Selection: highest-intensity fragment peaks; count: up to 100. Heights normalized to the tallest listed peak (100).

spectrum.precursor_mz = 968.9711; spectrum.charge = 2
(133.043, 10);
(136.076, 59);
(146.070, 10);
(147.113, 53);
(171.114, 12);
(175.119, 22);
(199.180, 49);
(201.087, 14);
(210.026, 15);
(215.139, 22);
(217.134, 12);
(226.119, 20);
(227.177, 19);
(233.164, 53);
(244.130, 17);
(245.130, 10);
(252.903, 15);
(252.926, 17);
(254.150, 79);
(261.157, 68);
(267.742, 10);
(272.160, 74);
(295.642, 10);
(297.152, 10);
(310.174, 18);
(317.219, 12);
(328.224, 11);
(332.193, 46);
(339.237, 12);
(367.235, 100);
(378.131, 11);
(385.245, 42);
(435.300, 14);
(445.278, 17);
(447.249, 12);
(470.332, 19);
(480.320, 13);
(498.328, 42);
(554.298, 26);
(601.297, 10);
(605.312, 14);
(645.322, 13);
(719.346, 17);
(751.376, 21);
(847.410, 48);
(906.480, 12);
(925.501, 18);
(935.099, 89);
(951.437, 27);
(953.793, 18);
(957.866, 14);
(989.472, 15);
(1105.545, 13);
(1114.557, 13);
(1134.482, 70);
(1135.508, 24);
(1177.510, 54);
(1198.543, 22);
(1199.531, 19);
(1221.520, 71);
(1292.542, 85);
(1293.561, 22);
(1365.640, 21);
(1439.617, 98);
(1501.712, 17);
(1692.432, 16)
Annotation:
m/z 147.11: y1+
m/z 261.16: y2+
m/z 332.19: y3+
m/z 445.28: y4+
m/z 605.31: y5+
m/z 719.35: y6+
m/z 847.41: y8+
m/z 1134.48: y11+
m/z 1221.52: y12+
m/z 1292.54: y13+
m/z 1439.62: y14+
m/z 171.11: b2+
m/z 272.16: b3+
m/z 385.25: b4+
m/z 498.33: b5+
m/z 244.13: y2-NH3+
m/z 254.15: b3-H2O+
m/z 367.24: b4-H2O+
m/z 480.32: b5-H2O+
m/z 470.33: a5+
m/z 199.18: int LL-CO
m/z 215.14: int LT
m/z 227.18: int LL
m/z 328.22: int LTL
m/z 133.04: immonium C(cam)
ID: GLTLLFASGDDGANC(cam)IANK (very strong)
Calculated mass: 1935.9360 Da | Mass error: -4.3 ppm | Cleavages seen: 14 of 18 | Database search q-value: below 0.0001 | Source protein: Tripeptidyl-peptidase 1 (NEMVEDRAFT_v1g242624, A7S3J9) | Residues: 372-390 | Organism: Nematostella vectensis | Residues whose order the peaks leave open: G1-L2, G9-D11, G12-A13

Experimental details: Species: Nematostella vectensis. Digestion enzyme: trypsin. Instrument = Q Exactive; fragmentation = HCD.